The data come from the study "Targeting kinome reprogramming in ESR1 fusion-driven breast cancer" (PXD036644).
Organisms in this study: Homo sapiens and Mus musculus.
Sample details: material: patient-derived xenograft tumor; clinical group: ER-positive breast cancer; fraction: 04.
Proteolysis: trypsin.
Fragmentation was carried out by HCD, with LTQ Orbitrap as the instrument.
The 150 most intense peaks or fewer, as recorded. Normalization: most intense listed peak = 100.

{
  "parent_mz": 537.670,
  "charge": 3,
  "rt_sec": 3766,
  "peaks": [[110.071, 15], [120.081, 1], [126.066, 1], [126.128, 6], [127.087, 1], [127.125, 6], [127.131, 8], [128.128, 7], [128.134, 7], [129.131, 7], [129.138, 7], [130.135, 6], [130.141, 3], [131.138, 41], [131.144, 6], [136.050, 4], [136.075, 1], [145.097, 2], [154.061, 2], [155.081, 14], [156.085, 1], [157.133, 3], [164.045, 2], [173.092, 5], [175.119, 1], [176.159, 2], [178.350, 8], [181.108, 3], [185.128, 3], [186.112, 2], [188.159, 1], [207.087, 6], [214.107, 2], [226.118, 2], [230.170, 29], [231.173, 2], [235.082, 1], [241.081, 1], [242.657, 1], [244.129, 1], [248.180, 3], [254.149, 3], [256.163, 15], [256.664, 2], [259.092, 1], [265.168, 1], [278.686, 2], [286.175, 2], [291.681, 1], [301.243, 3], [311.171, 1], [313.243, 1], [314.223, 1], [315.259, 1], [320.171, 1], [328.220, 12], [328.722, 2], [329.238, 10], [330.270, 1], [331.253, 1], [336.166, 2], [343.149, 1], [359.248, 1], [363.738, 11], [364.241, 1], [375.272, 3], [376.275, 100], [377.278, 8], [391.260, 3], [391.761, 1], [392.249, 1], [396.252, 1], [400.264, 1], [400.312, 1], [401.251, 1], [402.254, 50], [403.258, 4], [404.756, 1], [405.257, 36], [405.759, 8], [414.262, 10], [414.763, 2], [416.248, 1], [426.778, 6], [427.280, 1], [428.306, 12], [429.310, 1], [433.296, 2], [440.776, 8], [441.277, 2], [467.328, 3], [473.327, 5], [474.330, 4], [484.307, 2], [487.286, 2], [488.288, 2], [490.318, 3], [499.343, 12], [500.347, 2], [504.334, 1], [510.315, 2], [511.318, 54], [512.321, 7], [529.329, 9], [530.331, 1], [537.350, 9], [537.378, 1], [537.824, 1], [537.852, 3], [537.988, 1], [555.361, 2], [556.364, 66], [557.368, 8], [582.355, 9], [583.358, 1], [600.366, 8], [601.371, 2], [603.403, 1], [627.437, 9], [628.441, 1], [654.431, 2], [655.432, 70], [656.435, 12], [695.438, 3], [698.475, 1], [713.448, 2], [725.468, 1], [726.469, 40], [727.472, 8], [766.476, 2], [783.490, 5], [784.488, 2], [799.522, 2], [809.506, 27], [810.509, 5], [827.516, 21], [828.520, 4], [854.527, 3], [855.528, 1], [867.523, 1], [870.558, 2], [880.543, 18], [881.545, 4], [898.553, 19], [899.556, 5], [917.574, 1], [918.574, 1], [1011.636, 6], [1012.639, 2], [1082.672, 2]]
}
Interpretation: [TMT6plex]-VVAGVATALAH[Oxidation]K[TMT6plex]
Certainty: 90%
Runners-up: nothing close
Mods: a TMT 6/10/11-plex tag on the N-terminus, oxidation on H11 and a TMT 6/10/11-plex tag on K12
Chemical formula: C67[13C]8H129N17[15N]2O19
Monoisotopic mass: 1609.9921 Da
Intensity explained: 73%
Backbone bonds with an ion: 11 of 11
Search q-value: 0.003
Neutral mass: 1609.988 Da
Order taken from the database: none
Fragment annotation:
- 110.071: H immonium
- 126.128: reporter
- 127.125: reporter
- 127.131: reporter
- 128.128: reporter
- 128.134: reporter
- 129.131: reporter
- 129.138: reporter
- 130.135: reporter
- 130.141: reporter
- 131.138: reporter
- 131.144: reporter
- 145.097: internal-AT-CO
- 155.081: internal-AT-H2O
- 156.085: internal-AT-H2O iso1
- 157.133: internal-AL-CO
- 173.092: internal-AT
- 185.128: internal-AL
- 226.118: internal-ATA-H2O
- 230.170: whole tag
- 231.173: whole tag iso1
- 244.129: internal-ATA
- 256.163: internal-ALA
- 265.168: y2²⁺
- 286.175: internal-TAL
- 301.243: a1
- 329.238: b1
- 359.248: y1-NH3
- 376.275: y1
- 377.278: y1 iso1
- 400.312: a2
- 428.306: b2
- 429.310: b2 iso1
- 499.343: b3
- 500.347: b3 iso1
- 511.318: y2-H2O
- 512.321: y2-H2O iso1
- 529.329: y2
- 530.331: y2 iso1
- 556.364: b4
- 557.368: b4 iso1
- 582.355: y3-H2O
- 583.358: y3-H2O iso1
- 600.366: y3
- 601.371: y3 iso1
- 627.437: a5
- 628.441: a5 iso1
- 655.432: b5
- 656.435: b5 iso1
- 695.438: y4-H2O
- 698.475: a6
- 713.448: y4
- 726.469: b6
- 727.472: b6 iso1
- 799.522: a7
- 809.506: b7-H2O
- 810.509: b7-H2O iso1
- 827.516: b7
- 828.520: b7 iso1
- 867.523: y6-H2O
- 870.558: a8
- 880.543: b8-H2O
- 881.545: b8-H2O iso1
- 898.553: b8
- 899.556: b8 iso1
- 1011.636: b9
- 1012.639: b9 iso1
- 1082.672: b10